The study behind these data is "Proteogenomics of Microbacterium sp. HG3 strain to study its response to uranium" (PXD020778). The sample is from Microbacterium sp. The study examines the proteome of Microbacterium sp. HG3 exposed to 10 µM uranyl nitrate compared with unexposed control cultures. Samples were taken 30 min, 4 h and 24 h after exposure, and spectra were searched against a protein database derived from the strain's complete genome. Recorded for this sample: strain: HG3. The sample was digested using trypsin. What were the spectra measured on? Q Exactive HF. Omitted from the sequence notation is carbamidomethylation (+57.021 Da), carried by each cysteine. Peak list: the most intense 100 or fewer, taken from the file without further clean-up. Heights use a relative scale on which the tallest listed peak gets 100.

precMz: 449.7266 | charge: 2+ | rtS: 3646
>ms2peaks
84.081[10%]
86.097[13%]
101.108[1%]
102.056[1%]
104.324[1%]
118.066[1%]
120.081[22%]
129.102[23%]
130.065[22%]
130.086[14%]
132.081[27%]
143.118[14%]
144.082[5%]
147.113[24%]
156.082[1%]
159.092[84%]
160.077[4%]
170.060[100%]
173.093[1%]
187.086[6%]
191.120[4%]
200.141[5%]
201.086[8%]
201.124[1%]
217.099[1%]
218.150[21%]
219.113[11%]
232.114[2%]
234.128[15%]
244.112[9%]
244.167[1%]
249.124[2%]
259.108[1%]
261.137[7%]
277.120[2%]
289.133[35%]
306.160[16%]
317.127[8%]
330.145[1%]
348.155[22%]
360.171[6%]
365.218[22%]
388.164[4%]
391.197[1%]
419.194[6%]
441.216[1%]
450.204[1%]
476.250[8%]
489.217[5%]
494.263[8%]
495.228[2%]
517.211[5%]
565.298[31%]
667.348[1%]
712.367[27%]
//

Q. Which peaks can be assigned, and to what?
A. 84.081 = imm. K-NH3; 101.108 = imm. K; 102.056 = imm. E; 120.081 = imm. F; 129.102 = y1-H2O; 130.086 = y1-NH3; 147.113 = y1; 159.092 = imm. W; 173.093 = int AE-CO; 191.120 = int FA-CO; 200.141 = y2-H2O; 201.086 = int AE; 201.124 = y2-NH3; 218.150 = y2; 219.113 = int FA; 249.124 = int EF-CO; 259.108 = int EF-H2O; 277.120 = int EF; 306.160 = a2; 330.145 = int FAE-H2O; 348.155 = int FAE; 365.218 = y3; 419.194 = int AEFA; 441.216 = precursor-NH3²⁺; 476.250 = y4-H2O; 494.263 = y4; 495.228 = int FAEF; 565.298 = y5; 712.367 = y6

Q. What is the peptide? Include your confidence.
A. WFAEFAK - 0.99

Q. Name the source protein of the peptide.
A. Protein translocase subunit SecA (secA, A0A147F6V5, Microbacterium testaceum), residues 235 to 241 (not unique: other genes encoding it, 1).

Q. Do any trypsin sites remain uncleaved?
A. There are none.

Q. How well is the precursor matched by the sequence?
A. The deviation from the calculated m/z of 449.7265 is +0.2 ppm.